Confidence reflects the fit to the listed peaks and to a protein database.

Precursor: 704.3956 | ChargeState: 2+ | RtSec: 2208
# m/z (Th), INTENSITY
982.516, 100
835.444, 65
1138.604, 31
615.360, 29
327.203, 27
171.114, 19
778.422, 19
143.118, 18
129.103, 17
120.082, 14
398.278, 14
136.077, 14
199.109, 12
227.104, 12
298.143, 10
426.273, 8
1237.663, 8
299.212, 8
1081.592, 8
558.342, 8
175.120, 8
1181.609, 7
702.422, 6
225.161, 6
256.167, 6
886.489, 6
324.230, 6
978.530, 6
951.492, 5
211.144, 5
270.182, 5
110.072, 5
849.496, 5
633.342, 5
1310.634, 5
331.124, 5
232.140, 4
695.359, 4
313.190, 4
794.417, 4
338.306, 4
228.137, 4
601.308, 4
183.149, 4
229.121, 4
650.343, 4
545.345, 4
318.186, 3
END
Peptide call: GIVGVFGYGGGVIGR
Certainty: very strong, 99%
Formula: C65H102N18O17 | Precursor error: +6.8 ppm | Explained intensity: 71% | Bonds covered: 10 of 14 | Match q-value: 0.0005 | Specificity: one end was not made by the enzyme | Residues the ladder does not order: G1-I2, G10-I13
Assigned peaks:
175.120 y1
232.140 y2
558.342 y6
615.360 y7
778.422 y8
835.444 y9
982.516 y10
1081.592 y11
1138.604 y12
1237.663 y13
171.114 b2
270.182 b3
327.203 b4
426.273 b5
143.118 a2
299.212 a4
398.278 a5
256.167 internal VGV
120.082 imm. F
136.077 imm. Y

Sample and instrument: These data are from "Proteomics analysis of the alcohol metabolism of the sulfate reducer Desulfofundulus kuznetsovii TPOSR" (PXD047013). The analysed material came from Desulfofundulus sp. TPOSR. The sample: strain: TPOSR (DSM 110707); genome: GCF_011393055.1; material: cells; treatment: lactate (20 mM) as electron donor; time: mid-exponential phase. Proteins were cut into peptides with trypsin. Instrument: Orbitrap Exploris 480 (fragmentation by HCD).